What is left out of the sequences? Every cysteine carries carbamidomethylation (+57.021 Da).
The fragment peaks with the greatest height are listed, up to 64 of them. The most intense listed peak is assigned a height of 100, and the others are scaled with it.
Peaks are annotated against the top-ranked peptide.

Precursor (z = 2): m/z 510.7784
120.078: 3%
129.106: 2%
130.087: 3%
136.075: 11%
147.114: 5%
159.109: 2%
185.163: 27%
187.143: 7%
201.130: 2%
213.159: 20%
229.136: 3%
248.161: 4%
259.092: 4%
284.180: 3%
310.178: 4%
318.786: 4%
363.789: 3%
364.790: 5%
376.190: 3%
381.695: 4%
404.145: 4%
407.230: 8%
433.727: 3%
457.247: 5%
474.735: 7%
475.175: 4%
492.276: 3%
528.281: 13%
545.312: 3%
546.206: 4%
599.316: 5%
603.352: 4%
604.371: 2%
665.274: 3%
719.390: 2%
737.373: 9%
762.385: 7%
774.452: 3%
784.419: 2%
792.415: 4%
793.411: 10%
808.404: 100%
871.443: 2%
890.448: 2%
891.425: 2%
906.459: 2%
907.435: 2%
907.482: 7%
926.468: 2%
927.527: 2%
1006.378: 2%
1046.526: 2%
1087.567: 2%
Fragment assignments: 147.114 [y1 +K] | 310.178 [y2 +Y] | 407.230 [y3 +P] | 737.373 [y6 +GCI] | 808.404 [y7 +A] | 907.482 [y8 +V] | 213.159 [b2 +LV] | 130.087 [y1-NH3] | 890.448 [y8-NH3] | 185.163 [a2] | 136.075 [Imm-Y]
Match: LVAGCIPYK
ID confidence: almost certain, 99%
Molecular formula: C47H77N11O12S | Precursor error: -5.0 ppm | Bonds covered: 6 of 8

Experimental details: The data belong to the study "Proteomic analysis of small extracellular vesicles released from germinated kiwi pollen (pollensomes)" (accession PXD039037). Sample from Actinidia chinensis. Conditions of this sample: material: extracellular vesicles from pollen; treatment: germinated pollen; medium: germination medium (10% sucrose, boric acid, calcium nitrate). Digestion protease: trypsin. Which instrument? TripleTOF 6600.